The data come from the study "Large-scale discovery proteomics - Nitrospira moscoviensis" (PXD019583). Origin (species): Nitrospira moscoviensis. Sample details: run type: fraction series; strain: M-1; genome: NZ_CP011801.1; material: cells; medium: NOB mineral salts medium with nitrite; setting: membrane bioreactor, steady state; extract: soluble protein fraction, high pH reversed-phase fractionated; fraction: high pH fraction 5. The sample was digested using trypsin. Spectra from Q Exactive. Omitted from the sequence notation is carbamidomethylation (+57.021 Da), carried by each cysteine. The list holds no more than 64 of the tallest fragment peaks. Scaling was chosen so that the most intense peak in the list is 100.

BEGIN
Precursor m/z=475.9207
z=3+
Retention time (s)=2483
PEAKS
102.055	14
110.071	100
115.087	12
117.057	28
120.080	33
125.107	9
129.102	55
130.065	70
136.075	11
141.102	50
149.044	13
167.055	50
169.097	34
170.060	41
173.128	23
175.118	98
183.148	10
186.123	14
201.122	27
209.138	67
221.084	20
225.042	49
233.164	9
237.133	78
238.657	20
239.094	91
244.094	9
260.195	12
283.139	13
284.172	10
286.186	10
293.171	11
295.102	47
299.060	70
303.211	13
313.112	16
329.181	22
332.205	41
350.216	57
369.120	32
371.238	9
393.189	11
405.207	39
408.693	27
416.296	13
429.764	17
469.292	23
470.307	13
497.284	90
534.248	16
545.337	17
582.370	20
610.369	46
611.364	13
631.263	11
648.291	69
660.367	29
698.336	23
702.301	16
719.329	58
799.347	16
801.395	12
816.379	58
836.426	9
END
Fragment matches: 175.118 (y1), 405.207 (y3), 534.248 (y4), 648.291 (y5), 719.329 (y6), 816.379 (y7), 408.693 (y7^2), 237.133 (b2), 350.216 (b3), 497.284 (b4), 610.369 (b5), 631.263 (y5-17), 702.301 (y6-17), 799.347 (y7-17), 332.205 (b3-18), 209.138 (a2), 469.292 (a4), 582.370 (a5), 141.102 (int. PA-28), 169.097 (int. PA), 244.094 (int. NE), 283.139 (int. PAN), 102.055 (imm. E), 110.071 (imm. H), 120.080 (imm. F)
Proposed peptides:
1. HVLFIPANETER (confidence 0.99)
Modifications: none
Formula: C64H100N18O19
Monoisotopic mass: 1424.7412 Da
Explained intensity: 53%
Cleavages seen: 9 of 11
Protein match: Putative Glycosyl transferase, family 39 (NITMOv2_4436, A0A0K2GIN5)
Position in protein: 498-509
Protein's organism: Nitrospira moscoviensis
Measured neutral mass: 1424.740 Da